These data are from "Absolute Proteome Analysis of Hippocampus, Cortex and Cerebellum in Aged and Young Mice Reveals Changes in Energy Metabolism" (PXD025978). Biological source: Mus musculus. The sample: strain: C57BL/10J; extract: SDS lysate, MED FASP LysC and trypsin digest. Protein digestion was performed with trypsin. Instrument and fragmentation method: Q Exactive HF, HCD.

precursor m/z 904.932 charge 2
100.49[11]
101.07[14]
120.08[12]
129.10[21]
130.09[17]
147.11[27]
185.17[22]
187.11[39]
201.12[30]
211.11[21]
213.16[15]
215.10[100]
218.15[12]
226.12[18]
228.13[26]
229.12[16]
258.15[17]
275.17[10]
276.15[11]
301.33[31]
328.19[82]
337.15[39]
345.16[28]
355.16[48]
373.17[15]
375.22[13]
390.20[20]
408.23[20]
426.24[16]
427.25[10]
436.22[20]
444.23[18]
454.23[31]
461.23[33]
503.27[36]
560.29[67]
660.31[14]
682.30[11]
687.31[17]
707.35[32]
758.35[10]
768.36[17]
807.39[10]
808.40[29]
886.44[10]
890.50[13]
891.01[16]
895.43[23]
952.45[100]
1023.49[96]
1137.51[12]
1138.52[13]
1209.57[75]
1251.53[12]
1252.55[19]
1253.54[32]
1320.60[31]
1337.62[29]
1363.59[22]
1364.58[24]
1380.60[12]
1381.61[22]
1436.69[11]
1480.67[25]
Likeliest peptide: EVGSVQWAGSTFGPMQK
Certainty: 0.99
Mods: none
Chemical formula: C80H121N21O25S
Share of listed intensity explained: 53%
Backbone bonds with an ion: 13 of 16
From protein: Beta-adducin (Add2, Q9QYB8)
Organism: Mus musculus
Residues whose order the peaks leave open: E1-V2, G3-S4, P14-M15
Fragment ions:
Imm-Q: 101.07
Imm-F: 120.08
y1-H2O: 129.10
y1-NH3: 130.09
y1: 147.11
int. SV: 187.11
a2: 201.12
b2-H2O: 211.11
int. VQ: 228.13
b2: 229.12
a3: 258.15
y2: 275.17
b4-H2O: 355.16
b4: 373.17
b5-H2O: 454.23
y4: 503.27
y5: 560.29
y12-H2O^2: 660.31
y6: 707.35
b7-H2O: 768.36
y7: 808.40
y8: 895.43
y9: 952.45
y10: 1023.49
y11: 1209.57
y12-NH3: 1320.60
y12: 1337.62
y13: 1436.69